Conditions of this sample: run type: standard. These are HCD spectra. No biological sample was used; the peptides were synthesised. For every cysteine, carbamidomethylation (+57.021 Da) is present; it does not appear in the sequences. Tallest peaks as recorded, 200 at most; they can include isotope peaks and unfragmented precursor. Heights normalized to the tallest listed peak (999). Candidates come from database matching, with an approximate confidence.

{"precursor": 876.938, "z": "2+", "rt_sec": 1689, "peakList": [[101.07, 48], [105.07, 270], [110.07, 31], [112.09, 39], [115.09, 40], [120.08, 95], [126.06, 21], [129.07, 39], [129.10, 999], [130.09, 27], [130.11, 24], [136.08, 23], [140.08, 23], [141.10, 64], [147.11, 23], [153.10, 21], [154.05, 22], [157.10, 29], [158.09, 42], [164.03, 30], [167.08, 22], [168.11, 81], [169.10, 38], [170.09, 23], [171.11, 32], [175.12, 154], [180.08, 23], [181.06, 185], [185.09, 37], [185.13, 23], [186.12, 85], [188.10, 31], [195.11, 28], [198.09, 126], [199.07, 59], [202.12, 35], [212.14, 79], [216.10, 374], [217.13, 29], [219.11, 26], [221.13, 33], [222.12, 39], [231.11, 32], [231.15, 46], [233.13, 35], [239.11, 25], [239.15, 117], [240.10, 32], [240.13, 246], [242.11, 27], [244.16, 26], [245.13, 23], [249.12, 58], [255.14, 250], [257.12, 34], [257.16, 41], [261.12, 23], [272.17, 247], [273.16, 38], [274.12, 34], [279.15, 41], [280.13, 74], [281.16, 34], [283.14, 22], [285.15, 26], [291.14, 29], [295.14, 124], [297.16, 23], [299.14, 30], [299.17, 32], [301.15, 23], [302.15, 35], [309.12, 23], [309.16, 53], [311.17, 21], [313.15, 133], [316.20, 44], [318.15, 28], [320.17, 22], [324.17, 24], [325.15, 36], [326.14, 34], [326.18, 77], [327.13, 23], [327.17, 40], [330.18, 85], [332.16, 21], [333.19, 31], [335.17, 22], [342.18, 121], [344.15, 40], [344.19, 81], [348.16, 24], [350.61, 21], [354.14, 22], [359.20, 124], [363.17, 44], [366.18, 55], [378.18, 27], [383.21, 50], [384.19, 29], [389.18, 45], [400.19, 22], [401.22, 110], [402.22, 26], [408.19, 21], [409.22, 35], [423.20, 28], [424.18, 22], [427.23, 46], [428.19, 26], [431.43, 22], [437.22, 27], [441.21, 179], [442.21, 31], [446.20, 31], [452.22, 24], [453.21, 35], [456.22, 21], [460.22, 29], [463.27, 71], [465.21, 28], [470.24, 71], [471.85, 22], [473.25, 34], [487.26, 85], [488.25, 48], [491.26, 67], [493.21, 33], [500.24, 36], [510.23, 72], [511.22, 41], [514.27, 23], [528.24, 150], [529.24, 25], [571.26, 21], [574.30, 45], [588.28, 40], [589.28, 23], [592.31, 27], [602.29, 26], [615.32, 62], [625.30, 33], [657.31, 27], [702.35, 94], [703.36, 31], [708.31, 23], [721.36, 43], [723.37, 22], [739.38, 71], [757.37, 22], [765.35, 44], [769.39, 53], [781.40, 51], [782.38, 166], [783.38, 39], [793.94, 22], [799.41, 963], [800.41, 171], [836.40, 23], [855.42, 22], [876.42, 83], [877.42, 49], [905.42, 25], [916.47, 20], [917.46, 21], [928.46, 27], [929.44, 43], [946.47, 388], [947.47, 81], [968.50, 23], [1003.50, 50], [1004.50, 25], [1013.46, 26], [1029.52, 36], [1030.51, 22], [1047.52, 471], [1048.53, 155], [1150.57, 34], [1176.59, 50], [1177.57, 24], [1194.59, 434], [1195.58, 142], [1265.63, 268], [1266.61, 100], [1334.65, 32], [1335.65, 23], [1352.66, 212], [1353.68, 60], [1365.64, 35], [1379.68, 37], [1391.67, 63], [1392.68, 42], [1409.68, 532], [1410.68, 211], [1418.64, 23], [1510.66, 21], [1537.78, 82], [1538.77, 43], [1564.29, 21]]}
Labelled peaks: 101.07: imm Q, 112.09: imm R-NH3, 120.08: imm F, 157.10: PS-CO internal, 158.09: y(1)-NH3, 167.08: PS-H2O internal, 175.12: y(1), 185.09: PS internal, 186.12: KG internal, 188.10: a(2), 198.09: b(2)-H2O, 199.07: b(2)-NH3, 216.10: b(2), 217.13: FP-CO internal, 219.11: AF internal, 221.13: FT-CO internal, 231.11: FT-H2O internal, 245.13: FP internal, 249.12: FT internal, 255.14: y(2)-NH3, 257.12: QQ internal, 257.16: QK internal, 272.17: y(2), 273.16: KGS internal, 295.14: PSQ-H2O internal, 313.15: PSQ internal, 316.20: a(3), 326.18: b(3)-H2O, 327.17: b(3)-NH3, 342.18: y(3)-NH3, 344.19: b(3), 359.20: y(3), 363.17: GSAF internal, 383.21: b(4)-H2O, 384.19: b(4)-NH3, 401.22: b(4), 402.22: b(4) iso1, 441.21: PSQQ internal, 460.22: FPSQ internal, 470.24: b(5)-H2O, 487.26: y(4), 488.25: b(5), 528.24: PSQQS internal, 529.24: PSQQS internal iso1, 615.32: y(5), 625.30: b(12)-NH3++, 702.35: y(6), 703.36: y(6) iso1, 769.39: y(14)++, 781.40: y(7)-H2O, 782.38: y(7)-NH3, 783.38: y(7)-NH3 iso1, 799.41: y(7), 800.41: y(7) iso1, 928.46: y(8)-H2O, 929.44: y(8)-NH3, 946.47: y(8), 947.47: y(8) iso1, 1029.52: y(9)-H2O, 1030.51: y(9)-H2O iso1, 1047.52: y(9), 1048.53: y(9) iso1, 1176.59: y(10)-H2O, 1177.57: y(10)-NH3, 1194.59: y(10), 1265.63: y(11), 1266.61: b(12), 1334.65: y(12)-H2O, 1335.65: y(12)-H2O iso1, 1352.66: y(12), 1391.67: y(13)-H2O, 1392.68: y(13)-H2O iso1, 1409.68: y(13), 1410.68: y(13) iso1, 1537.78: y(14), 1538.77: y(14) iso1
Hits: {"SQKGSAFTFPSQQSPR": "99%"}
Cleavages seen: 14 of 15; Measured neutral mass: 1751.861 Da; Order taken from the database: S1-Q2